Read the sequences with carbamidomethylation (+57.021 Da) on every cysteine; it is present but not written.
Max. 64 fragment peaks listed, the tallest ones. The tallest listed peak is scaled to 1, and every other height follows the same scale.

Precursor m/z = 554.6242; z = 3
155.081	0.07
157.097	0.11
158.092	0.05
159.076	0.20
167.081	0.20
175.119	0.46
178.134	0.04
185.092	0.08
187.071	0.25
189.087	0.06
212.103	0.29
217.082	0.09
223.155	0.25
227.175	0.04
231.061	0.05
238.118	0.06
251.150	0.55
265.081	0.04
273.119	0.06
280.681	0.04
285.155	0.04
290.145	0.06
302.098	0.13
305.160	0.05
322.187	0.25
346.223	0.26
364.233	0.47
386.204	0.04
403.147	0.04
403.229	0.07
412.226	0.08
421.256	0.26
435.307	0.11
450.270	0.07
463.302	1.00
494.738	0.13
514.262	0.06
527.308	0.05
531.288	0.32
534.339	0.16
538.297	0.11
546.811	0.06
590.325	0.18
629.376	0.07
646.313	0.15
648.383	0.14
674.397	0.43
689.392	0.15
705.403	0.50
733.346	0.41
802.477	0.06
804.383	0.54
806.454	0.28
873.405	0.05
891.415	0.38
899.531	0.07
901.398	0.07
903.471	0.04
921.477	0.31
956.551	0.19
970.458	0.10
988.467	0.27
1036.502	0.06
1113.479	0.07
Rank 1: HLIVPNPSASDQLDR [firm, 99%]
Formula: C71H116N22O24
Monoisotopic mass: 1660.8533 Da
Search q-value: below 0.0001
Residues whose order the peaks leave open: H1-L2
Labelled peaks:
157.097  internal PS-28
158.092  y1-17
159.076  internal SA
167.081  internal PS-18
175.119  y1
185.092  internal PS
212.103  internal PN
223.155  a2
227.175  internal LI
251.150  b2
273.119  y2-17
280.681  b5(2+)
290.145  y2
346.223  b3-18
364.233  b3
386.204  y3-17
403.229  y3
435.307  a4
463.302  b4
494.738  y9(2+)
514.262  y4-17
531.288  y4
646.313  y5
674.397  b6
733.346  y6
804.383  y7
873.405  y8-18
891.415  y8
970.458  y9-18
988.467  y9
Likely co-fragmented peptide: ADDTGNLVFR (2+, m/z 554.27): b2 187.071, b3 302.098, y2 322.187, b4 403.147, y3 421.256, y4 534.339, y5 648.383, y6 705.403, y7 806.454, y8 921.477, y9 1036.502

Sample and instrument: The study covers Alteromonas macleodii and Ruegeria pomeroyi DSS-3. Sample details: strain: DSS-3; material: cells; medium: acetate. The digest was prepared with trypsin. Spectra from Orbitrap Fusion.